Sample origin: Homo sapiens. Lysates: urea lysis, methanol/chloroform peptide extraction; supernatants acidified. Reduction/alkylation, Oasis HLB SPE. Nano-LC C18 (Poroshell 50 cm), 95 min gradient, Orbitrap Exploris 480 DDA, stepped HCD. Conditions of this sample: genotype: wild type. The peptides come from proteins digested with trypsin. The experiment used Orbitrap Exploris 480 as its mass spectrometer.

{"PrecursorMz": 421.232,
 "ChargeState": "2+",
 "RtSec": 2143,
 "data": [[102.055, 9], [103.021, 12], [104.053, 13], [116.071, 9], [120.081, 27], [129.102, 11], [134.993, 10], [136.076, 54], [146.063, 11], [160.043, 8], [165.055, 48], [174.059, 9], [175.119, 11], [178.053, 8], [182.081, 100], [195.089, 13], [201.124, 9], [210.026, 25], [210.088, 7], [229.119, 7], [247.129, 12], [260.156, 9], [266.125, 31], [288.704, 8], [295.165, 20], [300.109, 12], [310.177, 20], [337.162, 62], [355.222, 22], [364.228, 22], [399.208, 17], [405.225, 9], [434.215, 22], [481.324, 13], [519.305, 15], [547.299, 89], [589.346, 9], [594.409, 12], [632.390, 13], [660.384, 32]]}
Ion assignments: {"182.081": "y1", "295.165": "y2", "195.089": "b2", "266.125": "b3", "337.162": "b4", "434.215": "b5", "547.299": "b6", "660.384": "b7", "519.305": "a6", "632.390": "a7", "136.076": "immonium Y"}
Plausible peptides:
1. GHAAPILY | 0.99
Mods: none; Bond coverage: 6 of 7; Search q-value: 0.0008; Peptide ends: one end was not made by the enzyme